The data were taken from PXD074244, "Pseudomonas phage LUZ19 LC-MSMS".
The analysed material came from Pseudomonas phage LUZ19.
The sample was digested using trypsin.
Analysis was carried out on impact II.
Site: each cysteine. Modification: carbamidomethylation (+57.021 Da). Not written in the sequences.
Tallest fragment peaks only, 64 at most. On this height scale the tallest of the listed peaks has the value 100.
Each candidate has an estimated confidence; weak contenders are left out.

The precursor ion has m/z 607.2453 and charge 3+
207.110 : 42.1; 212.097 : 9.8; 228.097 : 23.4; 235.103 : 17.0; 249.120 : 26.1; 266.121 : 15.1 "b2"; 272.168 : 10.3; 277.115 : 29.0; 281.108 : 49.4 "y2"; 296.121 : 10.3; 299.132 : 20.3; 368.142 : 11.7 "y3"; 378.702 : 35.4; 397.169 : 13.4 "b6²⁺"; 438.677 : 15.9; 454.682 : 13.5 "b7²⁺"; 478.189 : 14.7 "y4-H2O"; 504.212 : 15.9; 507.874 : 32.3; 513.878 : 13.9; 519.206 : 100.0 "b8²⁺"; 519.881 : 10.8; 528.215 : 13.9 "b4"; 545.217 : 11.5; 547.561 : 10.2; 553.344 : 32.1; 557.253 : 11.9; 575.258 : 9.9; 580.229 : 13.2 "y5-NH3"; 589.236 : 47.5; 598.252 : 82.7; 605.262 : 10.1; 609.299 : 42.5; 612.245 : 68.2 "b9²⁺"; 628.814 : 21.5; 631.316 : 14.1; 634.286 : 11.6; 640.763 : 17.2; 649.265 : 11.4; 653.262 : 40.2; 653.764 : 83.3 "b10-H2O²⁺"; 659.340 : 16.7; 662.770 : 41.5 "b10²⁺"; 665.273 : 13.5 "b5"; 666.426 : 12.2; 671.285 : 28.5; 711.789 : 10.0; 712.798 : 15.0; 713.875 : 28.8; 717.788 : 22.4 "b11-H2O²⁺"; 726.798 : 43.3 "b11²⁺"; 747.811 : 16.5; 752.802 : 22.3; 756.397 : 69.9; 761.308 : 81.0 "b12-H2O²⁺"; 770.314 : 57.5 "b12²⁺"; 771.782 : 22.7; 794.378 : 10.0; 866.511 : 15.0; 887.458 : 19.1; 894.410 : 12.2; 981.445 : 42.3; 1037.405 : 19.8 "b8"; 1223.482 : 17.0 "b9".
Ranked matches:
- HQFDHQDEWTQSFD - 99%
Mods: none | Molecular formula: C80H102N22O28 | Matched intensity: 40% | Bonds covered: 10 of 13 | Order not shown by the fragments: H1-Q2, F3-D4, F13-D14